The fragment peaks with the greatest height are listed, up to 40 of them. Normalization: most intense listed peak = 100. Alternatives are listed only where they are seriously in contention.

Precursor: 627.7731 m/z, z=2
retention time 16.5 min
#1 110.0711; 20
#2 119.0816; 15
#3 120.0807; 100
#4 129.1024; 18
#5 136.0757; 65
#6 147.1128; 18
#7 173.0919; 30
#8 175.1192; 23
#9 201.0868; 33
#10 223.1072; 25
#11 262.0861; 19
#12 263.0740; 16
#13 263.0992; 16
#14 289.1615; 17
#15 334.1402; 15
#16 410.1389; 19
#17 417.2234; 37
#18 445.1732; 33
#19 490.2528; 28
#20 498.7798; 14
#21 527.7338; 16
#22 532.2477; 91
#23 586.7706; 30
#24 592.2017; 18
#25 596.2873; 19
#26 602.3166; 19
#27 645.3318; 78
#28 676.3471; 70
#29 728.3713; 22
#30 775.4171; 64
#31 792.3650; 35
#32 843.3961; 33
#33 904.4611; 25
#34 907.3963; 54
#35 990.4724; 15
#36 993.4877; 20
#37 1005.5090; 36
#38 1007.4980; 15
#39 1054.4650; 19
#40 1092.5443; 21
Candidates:
1) EAFN[Deamidated]M[Oxidation]IDQNR	99%
Mods: deamidation on N4 and oxidation on M5 | Calculated monoisotopic mass: 1253.5347 Da | Precursor mass error: -2.4 ppm | Bonds covered: 8 of 9 | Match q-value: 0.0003
Matched peaks: 120.0807 = imm. F, 173.0919 = a2, 175.1192 = y1, 201.0868 = b2, 289.1615 = y2, 334.1402 = internal AFN[Deamidated], 410.1389 = internal FN[Deamidated]M[Oxidation], 417.2234 = y3, 445.1732 = b4-H2O, 527.7338 = y8 2+, 532.2477 = y4, 592.2017 = b5-H2O, 645.3318 = y5, 728.3713 = y6-CH4SO, 792.3650 = y6, 843.3961 = y7-CH4SO, 907.3963 = y7, 1054.4650 = y8

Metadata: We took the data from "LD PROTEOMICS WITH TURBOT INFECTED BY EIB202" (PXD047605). Taxonomy: Scophthalmus maximus. Sample conditions: material: liver lipid droplets; time: 48 hours post-injection; treatment: PBS injection (control). The digesting enzyme was trypsin. Instrument: Q Exactive HF (fragmentation by HCD).